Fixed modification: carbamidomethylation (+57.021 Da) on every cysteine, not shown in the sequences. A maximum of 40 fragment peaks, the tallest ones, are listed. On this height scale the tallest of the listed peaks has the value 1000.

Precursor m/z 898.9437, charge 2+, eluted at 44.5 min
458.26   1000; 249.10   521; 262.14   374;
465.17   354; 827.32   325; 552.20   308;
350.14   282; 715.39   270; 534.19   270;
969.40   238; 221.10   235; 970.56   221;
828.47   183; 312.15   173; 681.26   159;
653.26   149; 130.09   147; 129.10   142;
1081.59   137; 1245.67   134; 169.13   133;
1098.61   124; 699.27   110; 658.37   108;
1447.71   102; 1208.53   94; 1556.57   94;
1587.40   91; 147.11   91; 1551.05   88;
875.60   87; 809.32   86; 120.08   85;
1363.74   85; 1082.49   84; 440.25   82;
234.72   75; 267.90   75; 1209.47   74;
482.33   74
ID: (pyro)-QHTDSFQAALGSLPVDK - 99%
Modified residues: cyclisation to pyroglutamate on the N-terminus | Chemical formula: C79H121N21O27 | Calculated mass: 1795.8741 Da | Cleavages seen: 12 of 16 | From protein: Importin-4 (IPO4, Q8TEX9) | Protein positions: 1054-1070 | Organism: Homo sapiens | Neutral mass: 1795.873 Da
Ions assigned:
458.26   1000 (y4); 249.10   521 (b2); 262.14   374 (y2);
465.17   354 (b4); 827.32   325 (b7); 552.20   308 (b5);
350.14   282 (b3); 715.39   270 (y7); 534.19   270 (b5-H2O);
969.40   238 (b9); 221.10   235 (a2); 970.56   221 (y10);
828.47   183 (y8); 312.15   173 (int. PVD); 681.26   159 (b6-H2O);
653.26   149 (unassigned); 130.09   147 (y1-NH3); 129.10   142 (y1-H2O);
1081.59   137 (y11-NH3); 1245.67   134 (y12); 169.13   133 (unassigned);
1098.61   124 (y11); 699.27   110 (b6); 658.37   108 (y6);
1447.71   102 (unassigned); 1208.53   94 (b12-H2O); 1556.57   94 (unassigned);
1587.40   91 (unassigned); 147.11   91 (y1); 1551.05   88 (unassigned);
875.60   87 (unassigned); 809.32   86 (b7-H2O); 120.08   85 (imm F);
1363.74   85 (unassigned); 1082.49   84 (b10); 440.25   82 (y4-H2O);
234.72   75 (unassigned); 267.90   75 (unassigned); 1209.47   74 (unassigned);
482.33   74 (unassigned)

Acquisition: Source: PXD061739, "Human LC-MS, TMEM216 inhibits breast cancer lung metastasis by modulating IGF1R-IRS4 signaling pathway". Derived from Homo sapiens. Conditions of this sample: strain: 293FT; material: cells; genotype: Flag-TMEM216 expression; treatment: Flag pull-down, bait TMEM216; extract: anti-Flag affinity eluate, SDS-PAGE gel band. Protein cleavage by trypsin. Acquisition details: instrument Q Exactive, fragmentation HCD.